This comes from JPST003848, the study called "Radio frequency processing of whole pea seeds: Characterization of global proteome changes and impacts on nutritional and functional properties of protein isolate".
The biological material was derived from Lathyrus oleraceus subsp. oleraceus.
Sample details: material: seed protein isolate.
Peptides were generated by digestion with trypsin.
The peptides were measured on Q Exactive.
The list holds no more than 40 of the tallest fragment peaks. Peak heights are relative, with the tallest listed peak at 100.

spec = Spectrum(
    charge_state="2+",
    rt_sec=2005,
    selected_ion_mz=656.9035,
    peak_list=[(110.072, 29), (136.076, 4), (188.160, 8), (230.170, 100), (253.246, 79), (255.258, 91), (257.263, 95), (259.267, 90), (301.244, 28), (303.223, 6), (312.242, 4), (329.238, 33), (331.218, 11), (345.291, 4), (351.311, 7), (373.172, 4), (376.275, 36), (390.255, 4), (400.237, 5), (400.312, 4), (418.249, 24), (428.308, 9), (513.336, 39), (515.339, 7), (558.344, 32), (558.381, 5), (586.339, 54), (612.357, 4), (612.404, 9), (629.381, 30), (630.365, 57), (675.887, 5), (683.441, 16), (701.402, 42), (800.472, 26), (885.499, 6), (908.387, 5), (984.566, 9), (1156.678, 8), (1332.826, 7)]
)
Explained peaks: immonium H = 110.072; intact tag = 230.170; a1 = 301.244; b1 = 329.238; int VSDA = 373.172; y1 = 376.275; a2 = 400.312; b2 = 428.308; y2 = 513.336; b3 = 515.339; b4-H2O = 612.357; y3 = 612.404; b4 = 630.365; y4 = 683.441; b5 = 701.402; b6 = 800.472; y6 = 885.499; y7 = 984.566
Likeliest peptide: (tmt)-VVSDAVHK(tmt)
How sure: secure, 99%
Mods: a TMT 6/10/11-plex tag on the N-terminus and a TMT 6/10/11-plex tag on K8 | Chemical formula: C53[13C]8H103N13[15N]2O16 | Monoisotopic mass: 1311.7916 Da | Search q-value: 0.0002 | Protein match: Low-temperature-induced 65 kDa protein (KIW84_012911, A0A9D5BIT4) | Residues: 952-959 | Observed mass: 1311.792 Da